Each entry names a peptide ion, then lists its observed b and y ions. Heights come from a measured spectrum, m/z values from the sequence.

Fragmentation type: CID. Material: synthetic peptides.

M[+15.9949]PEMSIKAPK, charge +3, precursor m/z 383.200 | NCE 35
147.113 0.05 <y1+>;
222.152 0.09 <y4++>;
244.166 0.09 <y2+>;
245.095 0.05 <b2+>;
278.694 0.05 <y5++>;
315.203 0.23 <y3+>;
322.211 0.14 <y6++>;
374.138 0.41 <b3+>;
443.298 0.36 <y4+>;
452.252 0.27 <y8++>;
500.778 1.00 <y9++>;
501.243 0.77 <b9++>;
592.211 0.05 <b5+>

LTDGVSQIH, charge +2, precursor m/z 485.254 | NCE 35
156.077 0.15 <y1+>;
215.139 0.32 <b2+>;
269.161 0.22 <y2+>;
330.166 0.09 <b3+>;
378.188 0.04 <y7++>;
387.187 0.06 <b4+>;
397.219 0.07 <y3+>;
428.712 0.10 <y8++>;
573.288 0.04 <b6+>;
583.320 0.11 <y5+>;
640.341 0.24 <y6+>;
701.346 0.07 <b7+>;
755.368 1.00 <y7+>;
814.430 0.04 <b8+>;
856.416 0.10 <y8+>

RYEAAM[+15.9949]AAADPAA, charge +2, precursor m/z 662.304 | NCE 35
258.145 0.39 <y3+>;
373.172 0.27 <y4+>;
440.703 0.03 <b8++>;
444.209 0.08 <y5+>;
449.214 0.02 <b3+>;
476.221 0.05 <b9++>;
515.246 0.10 <y6+>;
520.251 0.04 <b4+>;
533.735 0.11 <b10++>;
582.261 0.41 <b11++>;
586.283 0.11 <y7+>;
591.289 0.08 <b5+>;
617.780 0.80 <b12++>;
733.319 0.05 <y8+>;
738.324 0.09 <b6+>;
804.356 0.03 <y9+>;
809.361 0.14 <b7+>;
875.393 0.02 <y10+>;
880.398 0.23 <b8+>;
951.435 0.53 <b9+>;
1066.462 1.00 <b10+>

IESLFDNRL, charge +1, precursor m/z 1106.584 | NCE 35
402.246 0.56 <y3+>;
517.273 0.02 <y4+>;
664.341 0.02 <y5+>;
705.345 0.02 <b6+>;
777.425 0.04 <y6+>;
864.457 0.86 <y7+>;
975.489 0.30 <b8+>;
993.500 1.00 <y8+>

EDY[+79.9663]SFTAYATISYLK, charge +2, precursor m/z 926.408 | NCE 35
260.197 0.01 <y2+>;
423.260 0.15 <y3+>;
479.766 0.03 <y8++>;
488.106 0.09 <b3+>;
510.292 0.42 <y4+>;
515.284 0.06 <y9++>;
565.808 0.05 <y10++>;
575.138 0.05 <b4+>;
623.376 0.21 <y5+>;
639.342 0.04 <y11++>;
682.858 0.13 <y12++>;
722.207 0.10 <b5+>;
724.424 0.46 <y6+>;
795.461 1.00 <y7+>;
804.373 0.12 <y13++>;
823.255 0.17 <b6+>;
861.887 0.74 <y14++>;
894.292 0.90 <b7+>;
958.524 0.92 <y8+>;
1029.562 0.42 <y9+>;
1057.355 0.16 <b8+>;
1128.392 0.12 <b9+>;
1130.609 0.55 <y10+>;
1229.440 0.05 <b10+>;
1277.678 0.14 <y11+>;
1342.524 0.07 <b11+>;
1364.710 0.12 <y12+>;
1429.556 0.06 <b12+>;
1592.619 0.07 <b13+>;
1607.739 0.01 <y13+>;
1705.703 0.11 <b14+>

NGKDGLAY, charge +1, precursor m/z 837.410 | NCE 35
300.167 0.03 <b3+>;
415.194 0.14 <b4+>;
423.224 0.01 <y4+>;
472.215 0.03 <b5+>;
538.251 0.01 <y5+>;
585.299 0.52 <b6+>;
656.336 1.00 <b7+>;
666.346 0.22 <y6+>;
723.367 0.09 <y7+>

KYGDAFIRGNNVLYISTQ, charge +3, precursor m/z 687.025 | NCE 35
248.124 0.03 <y2+>;
335.156 0.09 <y3+>;
448.240 0.06 <y4+>;
611.304 0.08 <y5+>;
632.836 0.09 <y11++>;
668.344 0.09 <b12++>;
724.886 0.30 <b13++>;
806.418 0.33 <b14++>;
862.960 1.00 <b15++>;
906.476 0.29 <b16++>;
956.999 0.61 <b17++>

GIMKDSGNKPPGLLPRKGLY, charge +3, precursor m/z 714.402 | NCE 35
302.153 0.01 <b3+>;
367.221 0.01 <y6++>;
430.248 0.03 <b4+>;
480.282 0.02 <y4+>;
508.816 0.02 <y9++>;
514.763 0.03 <b10++>;
545.275 0.07 <b5+>;
557.343 0.21 <y10++>;
563.290 0.02 <b11++>;
591.800 0.01 <b12++>;
605.869 1.00 <y11++>;
632.307 0.05 <b6+>;
648.342 0.06 <b13++>;
669.916 0.08 <y12++>;
689.329 0.02 <b7+>;
704.884 0.01 <b14++>;
726.938 0.03 <y13++>;
733.436 0.24 <y6+>;
755.449 0.08 <y14++>;
798.965 0.40 <y15++>;
803.372 0.07 <b8+>;
831.461 0.07 <b16++>;
846.520 0.10 <y7+>;
856.478 0.79 <y16++>;
895.509 0.02 <b17++>;
920.526 0.26 <y17++>;
924.020 0.03 <b18++>;
931.467 0.41 <b9+>;
959.604 0.03 <y8+>;
980.562 0.09 <b19++>;
986.046 0.16 <y18++>;
1016.625 0.07 <y9+>;
1113.678 0.28 <y10+>;
1210.731 0.19 <y11+>

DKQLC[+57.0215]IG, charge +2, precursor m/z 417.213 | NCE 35
189.123 0.28 <y2+>;
244.129 0.09 <b2+>;
323.155 0.14 <b5++>;
349.154 0.85 <y3+>;
359.699 0.01 <y6++>;
372.188 0.08 <b3+>;
379.697 1.00 <b6++>;
462.238 0.09 <y4+>;
485.272 0.86 <b4+>;
590.297 0.19 <y5+>;
645.302 0.90 <b5+>;
758.387 0.05 <b6+>

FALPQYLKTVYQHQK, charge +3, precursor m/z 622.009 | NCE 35
219.113 0.08 <b2+>;
332.197 0.04 <b3+>;
540.289 0.01 <y4+>;
572.827 0.03 <y9++>;
654.359 0.01 <y10++>;
703.352 0.06 <y5+>;
718.388 0.02 <y11++>;
766.915 1.00 <y12++>;
795.427 0.02 <b13++>;
823.457 0.33 <y13++>;
833.456 0.01 <b7+>;
859.457 0.08 <b14++>

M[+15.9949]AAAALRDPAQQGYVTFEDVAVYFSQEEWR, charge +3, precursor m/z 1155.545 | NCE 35
361.154 0.11 <b4+>;
432.191 0.02 <b5+>;
457.232 0.02 <b9++>;
490.241 0.11 <y3+>;
491.225 0.04 <y7++>;
545.275 0.04 <b6+>;
556.779 0.01 <b11++>;
572.757 0.02 <y8++>;
619.283 0.17 <y4+>;
622.291 0.01 <y9++>;
649.320 0.03 <b13++>;
657.809 0.02 <y10++>;
701.376 0.08 <b7+>;
707.344 0.03 <y11++>;
730.851 0.14 <b14++>;
747.342 0.26 <y5+>;
764.857 0.03 <y12++>;
780.385 0.17 <b15++>;
816.403 0.16 <b8+>;
829.378 0.04 <y13++>;
830.909 0.10 <b16++>;
834.374 0.73 <y6+>;
902.912 0.02 <y14++>;
904.443 0.06 <b17++>;
913.456 0.05 <b9+>;
953.436 0.06 <y15++>;
968.965 0.07 <b18++>;
981.442 0.87 <y7+>;
984.493 0.12 <b10+>;
1002.971 0.08 <y16++>;
1026.478 0.27 <b19++>;
1076.012 0.37 <b20++>;
1084.502 0.11 <y17++>;
1111.531 0.85 <b21++>;
1112.552 0.52 <b11+>;
1144.506 1.00 <y8+>;
1161.065 0.04 <b22++>;
1177.042 0.03 <y19++>;
1240.610 0.14 <b12+>;
1242.597 0.65 <b23++>;
1243.574 0.96 <y9+>;
1276.590 0.06 <y21++>;
1297.632 0.10 <b13+>;
1314.611 0.55 <y10+>;
1316.131 0.55 <b24++>;
1325.116 0.08 <y22++>;
1359.647 0.32 <b25++>;
1382.630 0.07 <y23++>;
1413.680 0.11 <y11+>;
1423.676 0.23 <b26++>;
1460.695 0.15 <b14+>;
1488.198 0.08 <b27++>;
1517.223 0.04 <y25++>;
1528.707 0.13 <y12+>;
1552.741 0.33 <y26++>;
1559.763 0.16 <b15+>;
1588.260 0.05 <y27++>;
1623.778 0.02 <y28++>;
1645.759 0.29 <b29++>;
1657.749 0.08 <y13+>;
1659.297 0.04 <y29++>;
1660.811 0.06 <b16+>;
1804.818 0.03 <y14+>;
1807.880 0.03 <b17+>;
1905.865 0.05 <y15+>;
1936.922 0.01 <b18+>

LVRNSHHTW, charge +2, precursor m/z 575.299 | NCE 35
205.097 0.02 <y1+>;
306.145 0.17 <y2+>;
369.261 0.01 <b3+>;
422.730 0.43 <b7++>;
443.204 0.18 <y3+>;
469.223 0.04 <y7++>;
473.254 1.00 <b8++>;
483.304 0.02 <b4+>;
707.395 0.50 <b6+>;
781.338 0.02 <y6+>;
844.454 0.29 <b7+>;
937.439 0.02 <y7+>

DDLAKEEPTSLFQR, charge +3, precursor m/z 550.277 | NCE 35
175.119 0.10 <y1+>;
225.627 0.02 <y3++>;
231.061 0.11 <b2+>;
272.142 0.03 <b5++>;
282.169 0.07 <y4++>;
303.178 0.11 <y2+>;
325.685 0.10 <y5++>;
336.664 0.02 <b6++>;
344.145 0.20 <b3+>;
376.208 0.03 <y6++>;
401.185 0.07 <b7++>;
415.182 0.31 <b4+>;
424.735 0.38 <y7++>;
449.711 0.10 <b8++>;
450.246 1.00 <y3+>;
489.256 0.07 <y8++>;
500.235 0.33 <b9++>;
543.277 0.11 <b5+>;
543.751 0.31 <b10++>;
553.777 0.02 <y9++>;
563.330 0.30 <y4+>;
600.293 0.31 <b11++>;
617.825 0.16 <y10++>;
650.362 0.44 <y5+>;
653.344 0.51 <y11++>;
672.320 0.15 <b6+>;
673.827 0.15 <b12++>;
709.886 0.57 <y12++>;
737.857 0.10 <b13++>;
751.410 0.08 <y6+>;
767.399 0.05 <y13++>;
801.362 0.33 <b7+>;
848.462 0.03 <y7+>;
898.415 0.02 <b8+>;
999.463 0.08 <b9+>;
1086.495 0.03 <b10+>

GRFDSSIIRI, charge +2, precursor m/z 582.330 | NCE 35
214.130 0.06 <b2+>;
288.203 0.06 <y2+>;
401.287 0.06 <y3+>;
476.225 1.00 <b4+>;
516.783 0.65 <b9++>;
553.819 0.12 <y9++>;
563.257 0.06 <b5+>;
601.403 0.06 <y5+>;
688.435 0.94 <y6+>;
763.373 0.29 <b7+>;
803.462 0.12 <y7+>;
876.457 0.24 <b8+>;
950.531 0.29 <y8+>